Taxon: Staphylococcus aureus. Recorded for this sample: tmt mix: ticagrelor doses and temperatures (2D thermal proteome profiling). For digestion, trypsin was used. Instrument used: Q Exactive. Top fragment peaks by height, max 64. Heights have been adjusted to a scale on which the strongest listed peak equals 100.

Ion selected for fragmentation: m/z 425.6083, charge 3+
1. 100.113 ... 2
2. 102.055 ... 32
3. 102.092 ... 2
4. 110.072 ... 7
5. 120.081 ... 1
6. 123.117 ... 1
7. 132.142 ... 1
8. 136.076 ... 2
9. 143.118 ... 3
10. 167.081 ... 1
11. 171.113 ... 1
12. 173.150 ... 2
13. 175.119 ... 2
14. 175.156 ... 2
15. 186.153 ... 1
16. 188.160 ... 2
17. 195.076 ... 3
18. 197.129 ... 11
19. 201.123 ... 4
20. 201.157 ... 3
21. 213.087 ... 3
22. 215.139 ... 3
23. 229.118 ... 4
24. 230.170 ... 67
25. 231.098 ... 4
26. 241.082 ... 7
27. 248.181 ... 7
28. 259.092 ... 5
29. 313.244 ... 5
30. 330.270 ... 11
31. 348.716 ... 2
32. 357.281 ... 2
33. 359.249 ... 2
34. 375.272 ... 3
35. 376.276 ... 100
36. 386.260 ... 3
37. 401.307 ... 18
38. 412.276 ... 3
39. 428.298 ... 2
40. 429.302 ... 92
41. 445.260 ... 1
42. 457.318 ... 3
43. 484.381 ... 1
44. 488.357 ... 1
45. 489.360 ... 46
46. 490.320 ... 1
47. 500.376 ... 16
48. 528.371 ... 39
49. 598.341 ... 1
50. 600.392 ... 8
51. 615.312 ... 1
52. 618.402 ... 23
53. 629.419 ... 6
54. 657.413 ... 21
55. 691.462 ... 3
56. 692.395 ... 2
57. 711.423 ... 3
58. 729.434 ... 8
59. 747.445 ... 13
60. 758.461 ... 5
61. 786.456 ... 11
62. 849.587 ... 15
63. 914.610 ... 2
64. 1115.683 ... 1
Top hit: K(tmt)AVEEIK(tmt) (0.75); or (tmt)-KAVEEIK(tmt) (0.10); or other (0.15)
Localization is not certain.
Source protein: Large ribosomal subunit protein uL1 (rplA, P66091)
Location: 151-157
Species: Staphylococcus aureus
Measured neutral mass: 1273.803 Da
Interpreted peaks for the first candidate: 102.055 is imm. E, 143.118 is internal AV-28, 171.113 is internal AV, 201.123 is internal VE-28, 229.118 is internal VE, 230.170 is tag ion, 231.098 is internal EE-28, 241.082 is internal EE-18, 259.092 is internal EE, 330.270 is a1, 359.249 is y1-17, 376.276 is y1, 401.307 is a2, 412.276 is b2-17, 429.302 is b2, 489.360 is y2, 500.376 is a3, 528.371 is b3, 600.392 is y3-18, 618.402 is y3, 629.419 is a4, 657.413 is b4, 729.434 is y4-18, 747.445 is y4, 758.461 is a5, 786.456 is b5